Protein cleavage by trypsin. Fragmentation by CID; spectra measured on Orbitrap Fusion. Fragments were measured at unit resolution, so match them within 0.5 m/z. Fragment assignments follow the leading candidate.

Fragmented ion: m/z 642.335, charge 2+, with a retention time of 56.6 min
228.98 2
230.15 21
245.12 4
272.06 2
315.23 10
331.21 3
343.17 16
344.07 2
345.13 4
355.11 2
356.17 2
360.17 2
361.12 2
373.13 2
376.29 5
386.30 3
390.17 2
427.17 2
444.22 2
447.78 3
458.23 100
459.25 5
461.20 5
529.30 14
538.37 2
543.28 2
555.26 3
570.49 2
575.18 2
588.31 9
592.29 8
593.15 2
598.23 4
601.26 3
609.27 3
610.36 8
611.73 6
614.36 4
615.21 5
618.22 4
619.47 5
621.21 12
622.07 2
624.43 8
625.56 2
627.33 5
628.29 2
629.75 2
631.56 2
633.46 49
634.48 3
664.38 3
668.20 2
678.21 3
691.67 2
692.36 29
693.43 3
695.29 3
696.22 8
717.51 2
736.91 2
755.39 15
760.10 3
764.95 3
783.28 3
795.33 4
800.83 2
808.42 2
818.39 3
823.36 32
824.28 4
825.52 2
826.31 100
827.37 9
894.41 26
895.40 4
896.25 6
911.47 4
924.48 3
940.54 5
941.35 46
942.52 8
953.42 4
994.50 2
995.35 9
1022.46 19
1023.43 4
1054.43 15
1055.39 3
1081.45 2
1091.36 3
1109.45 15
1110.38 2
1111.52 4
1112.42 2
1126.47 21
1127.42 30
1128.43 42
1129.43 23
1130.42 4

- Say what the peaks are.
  {"390.17": "y3", "461.20": "y4", "592.29": "y5", "755.39": "y6", "826.31": "y7", "941.35": "y8", "343.17": "b1", "458.23": "b2", "529.30": "b3", "692.36": "b4", "823.36": "b5", "894.41": "b6", "1022.46": "b7", "1109.45": "b8", "245.12": "y2-NH3", "373.13": "y3-NH3", "444.22": "y4-NH3", "315.23": "a1", "664.38": "a4", "633.46": "precursor-H2O 2+", "459.25": "b2 iso1", "593.15": "y5 iso1", "693.43": "b4 iso1", "824.28": "b5 iso1", "827.37": "y7 iso1", "895.40": "b6 iso1", "942.52": "y8 iso1", "1023.43": "b7 iso1", "1110.38": "b8 iso1"}

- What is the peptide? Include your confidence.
  (tmt)-IDAYMAQSR
Assignment confidence: 99%

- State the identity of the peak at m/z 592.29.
  m/z 592.29: y5, the last 5 residues (MAQSR), charge 1+.

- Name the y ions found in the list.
  y3, y4, y5, y6, y7 and y8.

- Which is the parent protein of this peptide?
  Band 3 anion transport protein (SLC4A1, P02730), residues 296 to 304.